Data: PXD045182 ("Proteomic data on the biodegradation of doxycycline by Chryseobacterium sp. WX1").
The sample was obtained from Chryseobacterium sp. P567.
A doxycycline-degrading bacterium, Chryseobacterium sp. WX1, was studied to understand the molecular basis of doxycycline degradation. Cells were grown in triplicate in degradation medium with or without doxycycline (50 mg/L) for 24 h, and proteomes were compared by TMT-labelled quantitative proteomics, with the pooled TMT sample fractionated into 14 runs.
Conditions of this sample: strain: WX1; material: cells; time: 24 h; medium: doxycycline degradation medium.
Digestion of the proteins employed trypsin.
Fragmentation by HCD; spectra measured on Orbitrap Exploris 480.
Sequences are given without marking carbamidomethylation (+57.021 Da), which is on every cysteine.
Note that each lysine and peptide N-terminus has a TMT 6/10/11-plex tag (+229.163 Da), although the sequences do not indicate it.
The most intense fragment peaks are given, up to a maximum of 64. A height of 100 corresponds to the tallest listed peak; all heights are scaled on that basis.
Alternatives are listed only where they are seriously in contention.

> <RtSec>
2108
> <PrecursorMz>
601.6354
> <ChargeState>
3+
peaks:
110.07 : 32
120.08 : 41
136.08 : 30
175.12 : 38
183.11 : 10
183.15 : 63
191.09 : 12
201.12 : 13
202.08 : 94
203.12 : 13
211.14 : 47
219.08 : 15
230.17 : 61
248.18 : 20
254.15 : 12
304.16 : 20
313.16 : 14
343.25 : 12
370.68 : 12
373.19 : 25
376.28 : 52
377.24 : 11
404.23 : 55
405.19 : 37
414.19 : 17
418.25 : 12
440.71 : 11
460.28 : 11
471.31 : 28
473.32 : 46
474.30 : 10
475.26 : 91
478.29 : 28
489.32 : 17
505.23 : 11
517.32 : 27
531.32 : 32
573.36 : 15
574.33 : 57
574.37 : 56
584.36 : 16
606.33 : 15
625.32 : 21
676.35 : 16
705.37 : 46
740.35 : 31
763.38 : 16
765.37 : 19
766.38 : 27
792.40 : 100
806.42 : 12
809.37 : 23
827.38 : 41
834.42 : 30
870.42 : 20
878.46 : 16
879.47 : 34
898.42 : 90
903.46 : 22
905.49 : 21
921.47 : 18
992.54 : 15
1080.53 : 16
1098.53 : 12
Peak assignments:
mz,ion
175.12,y1 +R
404.23,y4 +GTA
475.26,y5 +A
574.33,y6 +V
705.37,y7 +M
792.40,y8 +S
905.49,y9 +L
377.24,b1 +F
478.29,b2 +T
625.32,b3 +M[+15.9949]
740.35,b4 +D
827.38,b5 +S
898.42,b6 +A
1098.53,b8 +LS
460.28,b2-H2O
676.35,b4-CH4SO
763.38,b5-CH4SO
809.37,b5-H2O
834.42,b6-CH4SO
1080.53,b8-H2O
120.08,imm(F)
230.17,intact tag
Match: FTM[+15.9949]DSALSMVAGTAR 99%
PTMs: oxidation on M3
Formula: C73[13C]4H128N19[15N]O25S2
Monoisotopic mass: 1801.8905 Da
Precursor error: -3.4 ppm
Explained intensity: 45%
Bond coverage: 12 of 14
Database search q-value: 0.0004